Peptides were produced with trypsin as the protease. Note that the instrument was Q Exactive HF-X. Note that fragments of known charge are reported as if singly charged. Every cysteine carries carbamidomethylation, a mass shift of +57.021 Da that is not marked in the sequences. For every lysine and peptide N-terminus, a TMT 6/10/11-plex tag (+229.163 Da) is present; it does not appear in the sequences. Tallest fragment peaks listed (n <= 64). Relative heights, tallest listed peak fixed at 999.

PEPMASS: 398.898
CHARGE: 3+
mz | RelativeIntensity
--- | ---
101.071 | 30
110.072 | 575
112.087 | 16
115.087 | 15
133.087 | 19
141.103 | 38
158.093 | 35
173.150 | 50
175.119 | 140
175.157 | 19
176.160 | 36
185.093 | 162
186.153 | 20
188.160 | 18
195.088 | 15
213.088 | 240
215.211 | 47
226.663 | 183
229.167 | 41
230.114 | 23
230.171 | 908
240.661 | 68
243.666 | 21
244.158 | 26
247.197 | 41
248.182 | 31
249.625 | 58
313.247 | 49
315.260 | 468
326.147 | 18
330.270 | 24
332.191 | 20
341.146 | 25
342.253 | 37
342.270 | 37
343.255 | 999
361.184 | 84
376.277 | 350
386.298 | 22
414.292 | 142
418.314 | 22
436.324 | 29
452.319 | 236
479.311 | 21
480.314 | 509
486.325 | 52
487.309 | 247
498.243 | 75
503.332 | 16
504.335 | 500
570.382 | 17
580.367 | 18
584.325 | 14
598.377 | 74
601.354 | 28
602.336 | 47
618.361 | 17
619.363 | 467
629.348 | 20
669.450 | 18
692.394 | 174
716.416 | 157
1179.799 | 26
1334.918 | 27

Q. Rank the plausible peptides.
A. LAPSVHGER, 99%

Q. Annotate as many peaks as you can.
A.
175.119,y1
361.184,y3
498.243,y4
249.625,y4^2+
343.255,b1
414.292,b2
598.377,b4
158.093,y1-NH3
580.367,b4-H2O
315.260,a1
386.298,a2
570.382,a4
110.072,imm(H)
112.087,imm(R-NH3)
230.171,intact tag